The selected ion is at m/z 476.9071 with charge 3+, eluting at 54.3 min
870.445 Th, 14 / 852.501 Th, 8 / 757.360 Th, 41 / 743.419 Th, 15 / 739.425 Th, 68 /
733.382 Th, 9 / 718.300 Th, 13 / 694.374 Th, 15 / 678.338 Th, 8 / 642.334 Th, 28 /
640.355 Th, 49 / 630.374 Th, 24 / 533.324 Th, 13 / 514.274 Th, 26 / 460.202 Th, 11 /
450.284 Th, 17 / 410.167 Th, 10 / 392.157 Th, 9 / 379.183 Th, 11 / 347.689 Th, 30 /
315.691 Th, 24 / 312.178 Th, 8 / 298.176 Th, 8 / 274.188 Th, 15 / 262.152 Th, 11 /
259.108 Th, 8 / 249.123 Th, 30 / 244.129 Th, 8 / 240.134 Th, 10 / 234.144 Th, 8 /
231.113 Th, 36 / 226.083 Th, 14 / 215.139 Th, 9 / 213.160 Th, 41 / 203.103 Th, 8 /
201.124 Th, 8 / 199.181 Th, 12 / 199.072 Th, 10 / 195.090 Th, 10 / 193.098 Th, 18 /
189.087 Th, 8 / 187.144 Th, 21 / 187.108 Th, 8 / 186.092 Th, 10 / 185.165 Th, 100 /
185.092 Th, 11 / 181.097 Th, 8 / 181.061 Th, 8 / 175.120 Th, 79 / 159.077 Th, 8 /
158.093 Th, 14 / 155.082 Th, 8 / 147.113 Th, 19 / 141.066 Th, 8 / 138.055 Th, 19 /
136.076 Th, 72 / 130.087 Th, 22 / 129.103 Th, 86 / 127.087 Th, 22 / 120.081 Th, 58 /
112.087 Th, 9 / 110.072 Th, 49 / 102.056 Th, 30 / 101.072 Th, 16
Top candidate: EGYAAGHAQGLAAGR (prob. 0.55)
Measured neutral mass: 1427.699 Da
Interpreted peaks:
mz,ion
101.072,Imm-Q
102.056,a1
110.072,Imm-H
112.087,Imm-R-NH3
136.076,Imm-Y
158.093,y1-NH3
159.077,a2
175.120,y1
743.419,y8

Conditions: The sample was taken from Bordetella bronchiseptica. Sample details: material: cells; medium: Stainer-Scholte medium. Enzyme used for proteolysis: trypsin. Data acquired on Q Exactive.